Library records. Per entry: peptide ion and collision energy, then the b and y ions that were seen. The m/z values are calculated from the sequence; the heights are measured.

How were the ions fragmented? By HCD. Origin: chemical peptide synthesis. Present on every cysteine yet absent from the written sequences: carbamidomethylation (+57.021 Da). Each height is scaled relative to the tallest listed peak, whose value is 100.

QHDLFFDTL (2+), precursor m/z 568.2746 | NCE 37
132.102 (91) "y1+"
233.150 (100) "y2+"
266.125 (46) "b2+"
381.152 (74) "b3+"
494.236 (59) "b4+"
495.245 (15) "y4+"
641.304 (72) "b5+"
642.313 (20) "y5+"
788.373 (11) "b6+"
903.400 (9) "b7+"

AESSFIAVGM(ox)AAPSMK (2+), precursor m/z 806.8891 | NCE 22
147.113 (4) "y1+"
201.087 (4) "b2+"
288.119 (2) "b3+"
462.238 (100) "y4+"
522.219 (13) "b5+"
533.275 (19) "y5+"
604.312 (9) "y6+"
635.304 (20) "b6+"
706.341 (21) "b7+"
706.849 (8) "y14++"
751.348 (7) "y7+"
805.409 (23) "b8+"
808.369 (73) "y8+"
862.430 (3) "b9+"
907.438 (38) "y9+"
978.475 (68) "y10+"
1009.466 (7) "b10+"
1080.503 (9) "b11+"
1091.559 (26) "y11+"
1151.540 (44) "b12+"
1238.627 (7) "y12+"

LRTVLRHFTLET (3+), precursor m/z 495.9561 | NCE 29
120.066 (68) "y1+"
249.108 (5) "y2+"
270.192 (2) "b2+"
370.250 (3) "b6++"
438.780 (14) "b7++"
512.314 (16) "b8++"
562.838 (75) "b9++"
619.380 (80) "b10++"
683.901 (100) "b11++"
739.494 (1) "b6+"

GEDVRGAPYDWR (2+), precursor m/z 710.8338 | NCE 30
175.119 (4) "y1+"
302.098 (2) "b3+"
361.198 (100) "y2+"
557.268 (2) "b5+"
560.288 (51) "y9++"
617.802 (4) "y10++"
685.326 (3) "b7+"
736.341 (4) "y5+"
864.400 (5) "y7+"
945.442 (1) "b9+"
1060.469 (71) "b10+"
1246.549 (1) "b11+"

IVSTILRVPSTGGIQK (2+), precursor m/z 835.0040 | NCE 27
147.113 (37) "y1+"
213.160 (25) "b2+"
275.171 (42) "y2+"
300.192 (6) "b3+"
388.255 (7) "y3+"
401.239 (13) "b4+"
445.277 (14) "y4+"
502.298 (18) "y5+"
514.324 (10) "b5+"
578.346 (4) "y11++"
603.346 (11) "y6+"
641.380 (16) "b13++"
685.412 (16) "y13++"
690.378 (7) "y7+"
697.922 (10) "b14++"
728.928 (77) "y14++"
761.951 (6) "b15++"
778.462 (25) "y15++"
783.509 (39) "b7+"
787.431 (92) "y8+"
882.577 (84) "b8+"
886.499 (25) "y9+"
1042.600 (18) "y10+"
1066.662 (8) "b10+"
1155.684 (29) "y11+"
1167.710 (14) "b11+"
1224.731 (15) "b12+"
1268.769 (10) "y12+"
1281.753 (35) "b13+"
1369.816 (4) "y13+"
1394.837 (100) "b14+"
1456.848 (31) "y14+"
1522.895 (39) "b15+"

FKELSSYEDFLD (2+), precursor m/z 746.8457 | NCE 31
134.045 (11) "y1+"
247.129 (88) "y2+"
276.171 (21) "b2+"
394.197 (6) "y3+"
405.213 (19) "b3+"
492.737 (3) "b8++"
518.297 (30) "b4+"
550.251 (34) "b9++"
605.329 (15) "b5+"
623.785 (6) "b10++"
692.361 (11) "b6+"
855.425 (20) "b7+"
984.467 (18) "b8+"
1099.494 (100) "b9+"
1246.563 (90) "b10+"

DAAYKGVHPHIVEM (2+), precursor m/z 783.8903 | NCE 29
150.058 (3) "y1+"
187.071 (30) "b2+"
258.108 (70) "b3+"
279.101 (9) "y2+"
378.169 (7) "y3+"
421.172 (17) "b4+"
421.711 (2) "b8++"
470.238 (1) "b9++"
481.250 (4) "y8++"
491.253 (4) "y4+"
538.767 (91) "b10++"
549.267 (3) "b5+"
573.808 (10) "y10++"
595.309 (100) "b11++"
606.288 (9) "b6+"
628.312 (14) "y5+"
644.844 (98) "b12++"
655.340 (17) "y11++"
690.858 (15) "y12++"
705.357 (20) "b7+"
709.365 (89) "b13++"
725.365 (74) "y6+"
726.377 (34) "y13++"
842.416 (80) "b8+"
862.424 (17) "y7+"
939.468 (5) "b9+"
961.492 (5) "y8+"
1018.514 (42) "y9+"
1076.527 (11) "b10+"
1146.609 (23) "y10+"
1189.611 (11) "b11+"
1288.680 (4) "b12+"
1309.672 (6) "y11+"

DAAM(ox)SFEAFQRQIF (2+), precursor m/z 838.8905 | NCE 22
166.086 (4) "y1+"
187.071 (2) "b2+"
258.108 (10) "b3+"
279.170 (11) "y2+"
405.144 (18) "b4+"
407.229 (5) "y3+"
492.176 (8) "b5+"
563.330 (19) "y4+"
635.780 (14) "b11++"
639.244 (8) "b6+"
691.389 (13) "y5+"
699.809 (100) "b12++"
710.340 (6) "y11++"
745.858 (6) "y12++"
756.351 (85) "b13++"
768.287 (10) "b7+"
838.457 (76) "y6+"
909.494 (16) "y7+"
986.392 (9) "b9+"
1038.537 (16) "y8+"
1114.451 (6) "b10+"
1185.605 (8) "y9+"
1270.552 (7) "b11+"
1272.637 (9) "y10+"
1398.611 (7) "b12+"
1419.673 (1) "y11+"

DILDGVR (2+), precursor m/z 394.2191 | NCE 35
175.119 (26) "y1+"
229.118 (18) "b2+"
274.187 (1) "y2+"
331.209 (100) "y3+"
446.236 (34) "y4+"
559.320 (85) "y5+"

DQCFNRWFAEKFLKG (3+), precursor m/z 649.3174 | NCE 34
204.134 (71) "y2+"
244.093 (100) "b2+"
317.218 (28) "y3+"
396.734 (4) "y7++"
404.123 (21) "b3+"
411.172 (6) "b6++"
464.287 (22) "y4+"
470.269 (4) "y8++"
504.211 (3) "b7++"
592.382 (21) "y5+"
641.359 (10) "y10++"
698.380 (26) "y11++"
721.424 (14) "y6+"
771.914 (41) "y12++"
792.461 (29) "y7+"
821.336 (19) "b6+"
851.930 (69) "y13++"
939.530 (12) "y8+"
1007.415 (9) "b7+"
1125.609 (3) "y9+"
1154.484 (3) "b8+"
1354.563 (4) "b10+"

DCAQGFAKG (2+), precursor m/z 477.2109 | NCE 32
204.134 (45) "y2+"
275.171 (30) "y3+"
276.065 (64) "b2+"
347.102 (13) "b3+"
419.697 (5) "y8++"
422.240 (8) "y4+"
479.261 (49) "y5+"
532.182 (4) "b5+"
607.320 (20) "y6+"
678.357 (100) "y7+"

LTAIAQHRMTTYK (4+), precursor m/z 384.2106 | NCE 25
147.113 (7) "y1+"
215.139 (6) "b2+"
310.176 (2) "y2+"
379.194 (3) "y9+++"
400.210 (1) "y6++"
416.889 (14) "y10+++"
440.568 (17) "y11+++"
468.740 (10) "y7++"
474.250 (17) "y12+++"
532.769 (13) "y8++"
568.287 (100) "y9++"
624.830 (72) "y10++"
660.348 (19) "y11++"
936.472 (3) "y7+"

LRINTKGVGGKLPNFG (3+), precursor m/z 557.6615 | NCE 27
223.108 (49) "y2+"
249.163 (1) "b4++"
270.192 (12) "b2+"
299.687 (1) "b5++"
337.151 (7) "y3+"
363.735 (28) "b6++"
392.245 (46) "b7++"
395.216 (3) "y8++"
434.203 (64) "y4+"
441.780 (75) "b8++"
444.751 (3) "y9++"
470.290 (6) "b9++"
473.261 (1) "y10++"
497.319 (23) "b4+"
498.801 (1) "b10++"
537.309 (14) "y11++"
547.287 (10) "y5+"
562.849 (28) "b11++"
598.367 (74) "b5+"
619.391 (100) "b12++"
667.917 (12) "b13++"
675.382 (3) "y6+"
701.396 (6) "y14++"
724.938 (61) "b14++"
726.462 (41) "b6+"
732.404 (16) "y7+"
783.484 (9) "b7+"
789.425 (84) "y8+"
888.494 (12) "y9+"
945.515 (55) "y10+"

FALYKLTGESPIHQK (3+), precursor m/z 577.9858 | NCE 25
147.113 (2) "y1+"
219.113 (35) "b2+"
275.171 (3) "y2+"
311.687 (13) "y5++"
332.197 (7) "b3+"
355.203 (12) "y6++"
412.230 (5) "y3+"
448.235 (4) "y8++"
495.260 (1) "b4+"
498.759 (3) "y9++"
512.279 (2) "b9++"
525.314 (2) "y4+"
555.301 (3) "y10++"
555.795 (5) "b10++"
619.349 (15) "y11++"
622.367 (20) "y5+"
700.880 (37) "y12++"
709.399 (10) "y6+"
729.393 (4) "b13++"
736.439 (2) "b6+"
757.422 (100) "y13++"
792.941 (40) "y14++"
837.487 (2) "b7+"
838.442 (2) "y7+"
894.508 (2) "b8+"
895.463 (8) "y8+"
996.511 (6) "y9+"
1023.551 (6) "b9+"
1109.595 (5) "y10+"
1110.583 (7) "b10+"